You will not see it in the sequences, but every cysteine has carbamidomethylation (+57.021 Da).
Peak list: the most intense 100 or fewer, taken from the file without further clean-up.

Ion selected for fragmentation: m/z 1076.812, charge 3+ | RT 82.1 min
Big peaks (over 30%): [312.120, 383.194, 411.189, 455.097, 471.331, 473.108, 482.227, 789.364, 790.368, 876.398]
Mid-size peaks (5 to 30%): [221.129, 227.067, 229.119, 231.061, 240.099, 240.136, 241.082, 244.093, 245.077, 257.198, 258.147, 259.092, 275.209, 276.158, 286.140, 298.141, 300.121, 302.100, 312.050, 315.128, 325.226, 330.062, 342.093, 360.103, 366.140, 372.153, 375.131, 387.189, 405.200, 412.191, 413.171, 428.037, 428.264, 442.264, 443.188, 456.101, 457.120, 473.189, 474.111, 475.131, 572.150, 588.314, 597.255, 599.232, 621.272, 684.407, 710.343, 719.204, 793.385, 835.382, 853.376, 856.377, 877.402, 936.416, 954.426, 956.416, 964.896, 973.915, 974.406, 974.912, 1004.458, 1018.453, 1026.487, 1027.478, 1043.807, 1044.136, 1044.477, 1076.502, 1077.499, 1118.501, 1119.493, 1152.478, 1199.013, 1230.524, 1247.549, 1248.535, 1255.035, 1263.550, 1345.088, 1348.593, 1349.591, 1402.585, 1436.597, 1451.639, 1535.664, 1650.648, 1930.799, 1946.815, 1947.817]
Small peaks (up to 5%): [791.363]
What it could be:
#1 [Gln->pyro-Glu]-QAEVADQQTTDLPAENGETENQSPASEEEK: probable
Modifications: cyclisation to pyroglutamate on the N-terminus
Calculated monoisotopic mass: 3227.3862 Da
Intensity explained: 43%
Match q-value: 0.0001
Source protein: High-mobility group nucleosome binding domain 1 (Hmgn1, Q5U1W8)
Position in protein: 62-91
Taxon: Rattus norvegicus
Observed mass: 3227.414 Da
Assignments: y2-H2O = 258.147 | y2 = 276.158 | int(VAD) = 286.140 | int(PAE) = 298.141 | b3 = 312.120 | int(DQQ) = 372.153 | a4 = 383.194 | y3-H2O = 387.189 | y3 = 405.200 | b4 = 411.189 | b4 iso1 = 412.191 | int(ADQQ) = 443.188 | b5 = 482.227 | b6 = 597.255 | y5 = 621.272 | y7 = 789.364 | y7 iso1 = 790.368 | b8 = 853.376 | y8 = 876.398 | y8 iso1 = 877.402 | b9-H2O = 936.416 | b9 = 954.426 | y18-NH3 2+ = 964.896 | y9 = 1004.458 | y10 = 1118.501 | b11-H2O = 1152.478 | y11-NH3 = 1230.524 | y11 = 1247.549 | y12 = 1348.593 | y12 iso1 = 1349.591

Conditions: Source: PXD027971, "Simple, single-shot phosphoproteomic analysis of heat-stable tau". The study covers Macaca mulatta and Rattus norvegicus. Cleavage enzyme: trypsin. MS/MS acquired on Q Exactive.